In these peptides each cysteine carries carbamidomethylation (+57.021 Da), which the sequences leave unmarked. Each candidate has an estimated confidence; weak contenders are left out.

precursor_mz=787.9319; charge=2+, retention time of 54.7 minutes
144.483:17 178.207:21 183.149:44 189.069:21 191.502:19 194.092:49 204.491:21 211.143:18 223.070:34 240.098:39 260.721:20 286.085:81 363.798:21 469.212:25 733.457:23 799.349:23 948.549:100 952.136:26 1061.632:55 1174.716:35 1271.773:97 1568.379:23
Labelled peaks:
  183.149 int PI-CO
  211.143 int PI
  240.098 b2-CH4SO
  286.085 b2-H2O
  733.457 y6
  948.549 y8
  1061.632 y9
  1174.716 y10
  1271.773 y11
Match: [+42.0106]-M[+15.9949]NPILSQNLFLVK 90%
Modified residues: acetylation on the N-terminus and oxidation on M1
Molecular formula: C72H119N17O20S
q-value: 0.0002
Protein: Scramblase family protein (Fjoh_5036, A5F9T2)
Protein positions: 1-13
Species: Flavobacterium johnsoniae
Precursor neutral mass: 1573.849 Da
Order not shown by the fragments: M1-N2, S6-Q7, N8-K13

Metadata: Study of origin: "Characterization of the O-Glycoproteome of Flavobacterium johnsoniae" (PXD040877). The biological source of the sample is Flavobacterium johnsoniae UW101. Sample conditions: strain: UW101; extract: SDS-PAGE gel bands, trypsin digest. Protein cleavage by trypsin. Instrument: Orbitrap Fusion Lumos.